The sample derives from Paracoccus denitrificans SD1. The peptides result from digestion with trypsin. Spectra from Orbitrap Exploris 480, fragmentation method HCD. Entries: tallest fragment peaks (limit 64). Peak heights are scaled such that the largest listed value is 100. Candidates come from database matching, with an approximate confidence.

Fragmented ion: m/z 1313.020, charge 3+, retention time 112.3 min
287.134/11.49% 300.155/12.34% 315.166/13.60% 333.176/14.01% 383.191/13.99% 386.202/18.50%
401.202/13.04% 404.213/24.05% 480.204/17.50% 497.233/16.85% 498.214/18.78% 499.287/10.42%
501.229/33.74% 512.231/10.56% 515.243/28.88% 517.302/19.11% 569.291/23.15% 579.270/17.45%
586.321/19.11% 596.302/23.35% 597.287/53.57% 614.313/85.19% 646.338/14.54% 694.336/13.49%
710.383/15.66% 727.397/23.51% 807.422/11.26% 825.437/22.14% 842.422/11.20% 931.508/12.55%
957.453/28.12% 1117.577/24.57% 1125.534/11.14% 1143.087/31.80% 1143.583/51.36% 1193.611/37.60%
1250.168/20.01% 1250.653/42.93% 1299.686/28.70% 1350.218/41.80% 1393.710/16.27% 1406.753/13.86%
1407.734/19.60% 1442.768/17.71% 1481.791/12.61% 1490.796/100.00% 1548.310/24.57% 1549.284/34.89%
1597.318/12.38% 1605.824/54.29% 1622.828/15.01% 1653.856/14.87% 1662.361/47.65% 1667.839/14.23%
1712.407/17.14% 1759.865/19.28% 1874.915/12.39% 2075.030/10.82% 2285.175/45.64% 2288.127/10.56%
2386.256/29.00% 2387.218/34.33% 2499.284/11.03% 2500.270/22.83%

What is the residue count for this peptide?
It contains 37 residues.

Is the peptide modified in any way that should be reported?
None.

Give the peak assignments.
333.176  y(3)
404.213  y(4)
517.302  y(5)
646.338  y(6)
931.508  y(9)
1117.577  y(11)
1393.710  y(13)
1622.828  y(15)
1759.865  y(16)
1874.915  y(17)
2075.030  y(19)
2285.175  y(21)
1143.087  y(21) 2+
1193.611  y(22) 2+
2499.284  y(23)
1250.168  y(23) 2+
1299.686  y(24) 2+
1350.218  y(25) 2+
1406.753  y(26) 2+
1490.796  y(28) 2+
1548.310  y(29) 2+
1605.824  y(30) 2+
1662.361  y(31) 2+
300.155  b(3)
401.202  b(4)
515.243  b(5)
614.313  b(6)
727.397  b(7)
842.422  b(8)
957.453  b(9)
1125.534  b(11)
315.166  y(3)-H2O
386.202  y(4)-H2O
499.287  y(5)-H2O
1481.791  y(28)-H2O 2+
1597.318  y(30)-NH3 2+
1653.856  y(31)-NH3 2+
383.191  b(4)-H2O
497.233  b(5)-H2O
498.214  b(5)-NH3
596.302  b(6)-H2O
597.287  b(6)-NH3
586.321  a(6)
287.134  int. ATN
1143.583  y(21) 2+ iso1
2500.270  y(23) iso1

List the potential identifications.
LDATNVIDDPALTVITPISIDHTQYLGETLAEIAGEK, secure

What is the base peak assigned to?
The ion y(28) 2+ gives the peak at m/z 1490.796; it corresponds to the last 28 residues (PALTVITPISIDHTQYLGETLAEIAGEK), charge 2+.

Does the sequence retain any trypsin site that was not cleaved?
No missed sites.

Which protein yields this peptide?
Dihydrofolate synthase/folylpolyglutamate synthase (Pden_1988, A1B3I6), residues 145 to 181.